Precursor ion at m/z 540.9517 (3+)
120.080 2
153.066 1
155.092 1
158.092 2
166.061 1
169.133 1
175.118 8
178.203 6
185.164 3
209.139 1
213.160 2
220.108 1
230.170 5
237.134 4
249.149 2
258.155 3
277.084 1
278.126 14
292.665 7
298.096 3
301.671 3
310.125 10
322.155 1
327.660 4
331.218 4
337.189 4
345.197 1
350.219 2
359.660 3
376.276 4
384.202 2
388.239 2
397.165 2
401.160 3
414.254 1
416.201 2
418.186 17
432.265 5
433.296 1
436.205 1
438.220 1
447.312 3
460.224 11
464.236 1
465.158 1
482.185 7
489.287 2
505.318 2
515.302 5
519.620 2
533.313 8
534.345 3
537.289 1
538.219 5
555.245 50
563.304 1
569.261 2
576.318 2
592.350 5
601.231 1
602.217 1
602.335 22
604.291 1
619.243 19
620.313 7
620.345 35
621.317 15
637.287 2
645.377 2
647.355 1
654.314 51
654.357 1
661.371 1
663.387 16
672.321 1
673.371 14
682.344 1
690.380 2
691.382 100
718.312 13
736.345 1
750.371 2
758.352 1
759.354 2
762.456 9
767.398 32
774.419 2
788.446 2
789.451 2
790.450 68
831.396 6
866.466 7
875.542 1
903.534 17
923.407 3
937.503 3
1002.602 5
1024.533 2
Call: (tmt)-TTTSAVIVHC(cam)M(ox)R
Certainty: 0.99
Modifications: a TMT 6/10/11-plex tag on the N-terminus, carbamidomethylation on C10 and oxidation on M11 | Calculated mass: 1619.8326 Da | Matched intensity: 83% | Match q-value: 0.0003 | Source protein: Carboxylesterase 1F (Ces1f, Q91WU0) | Position in protein: 275-286 | Species: Mus musculus | Stretches of unproven order: none
Interpreted peaks: 153.066: y2-NH3++, 158.092: y1-NH3+, 175.118: y1+, 185.164: internal VI-CO, 209.139: internal VH-CO, 213.160: internal VI, 230.170: intact tag, 237.134: internal VH, 258.155: y2-CH4SO+, 278.126: y4-CH4SO++, 298.096: internal HC(cam), 310.125: y4++, 322.155: y2+, 327.660: y5-CH4SO++, 331.218: b1+, 350.219: internal IVH, 359.660: y5++, 384.202: y6-CH4SO++, 397.165: internal VHC(cam), 414.254: b2-H2O+, 416.201: y6++, 418.186: y3-CH4SO+, 432.265: b2+, 465.158: y3-NH3+, 482.185: y3+, 505.318: a3+, 515.302: b3-H2O+, 519.620: prec-CH4SO+++, 533.313: b3+, 555.245: y4-CH4SO+, 592.350: a4+, 601.231: y4-H2O+, 602.217: y4-NH3+, 602.335: b4-H2O+, 619.243: y4+, 620.345: b4+, 654.314: y5-CH4SO+, 663.387: a5+, 673.371: b5-H2O+, 691.382: b5+, 718.312: y5+, 762.456: a6+, 767.398: y6-CH4SO+, 790.450: b6+, 831.396: y6+, 866.466: y7-CH4SO+, 875.542: a7+, 903.534: b7+, 937.503: y8-CH4SO+, 1002.602: b8+, 1024.533: y9-CH4SO+

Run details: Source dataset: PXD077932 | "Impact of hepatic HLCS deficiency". Material from Mus musculus was analysed. Experimental condition: run type: fraction series; material: liver; genotype: Hlcs floxed; time: 24 h fasted; tmt mix: eGFP-injected control and iCre-injected Hlcs liver knockout; fraction: 15. Digestion was done with trypsin. Data were collected with HCD fragmentation on Orbitrap Fusion Lumos.